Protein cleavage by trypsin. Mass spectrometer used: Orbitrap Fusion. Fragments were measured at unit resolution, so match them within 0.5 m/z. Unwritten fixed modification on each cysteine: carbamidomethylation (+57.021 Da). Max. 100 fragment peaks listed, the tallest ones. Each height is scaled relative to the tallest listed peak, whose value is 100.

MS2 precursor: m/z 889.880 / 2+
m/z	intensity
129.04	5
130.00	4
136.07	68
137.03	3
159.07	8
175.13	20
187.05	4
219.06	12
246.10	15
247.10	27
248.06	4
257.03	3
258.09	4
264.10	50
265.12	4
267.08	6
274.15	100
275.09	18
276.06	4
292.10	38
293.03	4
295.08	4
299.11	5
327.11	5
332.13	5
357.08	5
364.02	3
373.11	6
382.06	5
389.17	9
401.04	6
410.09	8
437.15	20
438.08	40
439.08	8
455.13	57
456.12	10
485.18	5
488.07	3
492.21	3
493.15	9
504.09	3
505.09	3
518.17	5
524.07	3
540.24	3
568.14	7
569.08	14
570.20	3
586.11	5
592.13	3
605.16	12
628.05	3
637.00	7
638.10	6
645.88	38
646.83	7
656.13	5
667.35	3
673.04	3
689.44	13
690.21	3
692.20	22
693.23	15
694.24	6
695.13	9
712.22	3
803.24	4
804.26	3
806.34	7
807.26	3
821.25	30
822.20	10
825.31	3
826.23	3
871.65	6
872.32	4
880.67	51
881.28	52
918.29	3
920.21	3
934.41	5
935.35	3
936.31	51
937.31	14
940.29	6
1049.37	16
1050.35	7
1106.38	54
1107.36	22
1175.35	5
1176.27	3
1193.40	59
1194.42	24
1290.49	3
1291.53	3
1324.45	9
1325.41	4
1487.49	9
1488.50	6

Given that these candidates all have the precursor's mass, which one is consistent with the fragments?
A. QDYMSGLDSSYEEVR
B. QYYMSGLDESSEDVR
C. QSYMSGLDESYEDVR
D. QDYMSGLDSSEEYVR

B, i.e. QYYMSGLDESSEDVR. Ion types: b and y; matched: 5 for A, 18 for B, 6 for C and 6 for D.

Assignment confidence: 0.99
Peak labels: 136.07 is Imm-Y, 175.13 is y1+, 257.03 is y2-NH3+, 264.10 is a2+, 274.15 is y2+, 292.10 is b2+, 389.17 is y3+, 437.15 is b3-H2O+, 438.08 is b3-NH3+, 439.08 is b3-NH3+ iso1, 455.13 is b3+, 456.12 is b3+ iso1, 518.17 is y4+, 568.14 is b4-H2O+, 569.08 is b4-NH3+, 570.20 is b4-NH3+ iso1, 586.11 is b4+, 605.16 is y5+, 656.13 is b5-NH3+, 673.04 is b5+, 692.20 is y6+, 712.22 is b6-H2O+, 803.24 is y7-H2O+, 821.25 is y7+, 822.20 is y7+ iso1, 825.31 is b7-H2O+, 881.28 is precursor-H2O++, 918.29 is y8-H2O+, 936.31 is y8+, 937.31 is y8+ iso1, 940.29 is b8-H2O+, 1049.37 is y9+, 1050.35 is y9+ iso1, 1106.38 is y10+, 1107.36 is y10+ iso1, 1175.35 is y11-H2O+, 1176.27 is y11-H2O+ iso1, 1193.40 is y11+, 1194.42 is y11+ iso1, 1324.45 is y12+, 1325.41 is y12+ iso1, 1487.49 is y13+ or b13-H2O+